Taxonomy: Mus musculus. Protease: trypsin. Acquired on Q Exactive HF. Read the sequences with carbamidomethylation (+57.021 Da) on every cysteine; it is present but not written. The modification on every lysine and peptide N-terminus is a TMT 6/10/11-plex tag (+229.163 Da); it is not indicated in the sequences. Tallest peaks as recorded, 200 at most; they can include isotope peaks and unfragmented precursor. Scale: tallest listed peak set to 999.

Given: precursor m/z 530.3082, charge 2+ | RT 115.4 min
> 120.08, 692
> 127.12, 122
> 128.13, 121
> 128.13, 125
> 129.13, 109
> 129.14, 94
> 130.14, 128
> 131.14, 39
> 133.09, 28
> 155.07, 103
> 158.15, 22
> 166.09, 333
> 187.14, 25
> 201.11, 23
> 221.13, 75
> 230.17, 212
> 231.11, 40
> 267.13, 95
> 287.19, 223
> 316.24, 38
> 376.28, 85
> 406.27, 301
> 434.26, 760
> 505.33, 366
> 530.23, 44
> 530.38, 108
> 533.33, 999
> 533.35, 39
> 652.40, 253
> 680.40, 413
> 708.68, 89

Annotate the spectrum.
y1	166.09
y2	267.13
b1	287.19
b2	434.26
b3	533.33
b4	680.40
a2	406.27
a3	505.33
a4	652.40
imm. F	120.08
cleaved tag	230.17
reporter	127.12
reporter	128.13
reporter	128.13
reporter	129.13
reporter	129.14
reporter	130.14
reporter	131.14

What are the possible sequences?
GFVFITF (99%)